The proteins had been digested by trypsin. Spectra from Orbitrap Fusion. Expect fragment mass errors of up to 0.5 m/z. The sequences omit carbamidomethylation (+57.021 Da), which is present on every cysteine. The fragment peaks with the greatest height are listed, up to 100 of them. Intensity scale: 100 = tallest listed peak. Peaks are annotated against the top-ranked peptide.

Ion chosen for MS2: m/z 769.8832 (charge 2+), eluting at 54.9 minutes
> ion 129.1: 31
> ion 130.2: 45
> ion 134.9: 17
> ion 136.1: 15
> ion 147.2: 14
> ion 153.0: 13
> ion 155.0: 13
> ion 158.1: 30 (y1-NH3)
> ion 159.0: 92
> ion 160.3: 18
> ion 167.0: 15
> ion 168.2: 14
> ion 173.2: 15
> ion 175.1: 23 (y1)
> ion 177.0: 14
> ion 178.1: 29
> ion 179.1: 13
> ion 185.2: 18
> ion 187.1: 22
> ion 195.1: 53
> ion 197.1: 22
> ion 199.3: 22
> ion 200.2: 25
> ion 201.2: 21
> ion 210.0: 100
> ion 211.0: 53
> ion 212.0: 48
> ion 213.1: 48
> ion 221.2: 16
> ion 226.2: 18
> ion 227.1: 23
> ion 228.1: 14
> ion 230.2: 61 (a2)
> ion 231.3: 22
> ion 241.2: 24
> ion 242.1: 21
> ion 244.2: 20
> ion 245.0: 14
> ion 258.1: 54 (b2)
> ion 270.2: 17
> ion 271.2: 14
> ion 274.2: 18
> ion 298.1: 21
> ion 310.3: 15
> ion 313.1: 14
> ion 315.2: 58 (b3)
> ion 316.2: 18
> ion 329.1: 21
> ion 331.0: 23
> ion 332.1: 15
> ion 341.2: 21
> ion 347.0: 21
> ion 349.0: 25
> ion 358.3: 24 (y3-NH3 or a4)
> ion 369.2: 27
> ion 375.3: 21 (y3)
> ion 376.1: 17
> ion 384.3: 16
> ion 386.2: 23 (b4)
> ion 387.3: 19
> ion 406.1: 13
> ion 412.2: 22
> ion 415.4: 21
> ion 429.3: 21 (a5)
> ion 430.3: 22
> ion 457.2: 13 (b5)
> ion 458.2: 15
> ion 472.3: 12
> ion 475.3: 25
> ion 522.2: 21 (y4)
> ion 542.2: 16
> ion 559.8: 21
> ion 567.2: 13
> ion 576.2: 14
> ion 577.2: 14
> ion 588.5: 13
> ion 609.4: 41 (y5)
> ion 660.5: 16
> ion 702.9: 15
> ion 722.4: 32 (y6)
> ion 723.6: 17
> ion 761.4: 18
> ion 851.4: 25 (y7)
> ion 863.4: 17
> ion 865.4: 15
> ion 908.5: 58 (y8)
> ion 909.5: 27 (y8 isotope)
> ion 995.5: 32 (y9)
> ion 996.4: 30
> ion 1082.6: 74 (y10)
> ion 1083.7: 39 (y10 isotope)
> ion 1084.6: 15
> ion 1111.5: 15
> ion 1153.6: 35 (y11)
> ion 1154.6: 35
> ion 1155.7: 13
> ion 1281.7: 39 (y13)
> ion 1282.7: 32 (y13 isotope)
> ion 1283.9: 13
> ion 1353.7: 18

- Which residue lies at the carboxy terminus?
  It is arginine (R).

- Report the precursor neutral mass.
  Using (m/z − 1.00728) × 2, the mass is 1537.752 Da.

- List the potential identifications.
  1) WAGAASSGELSFSLR - 99%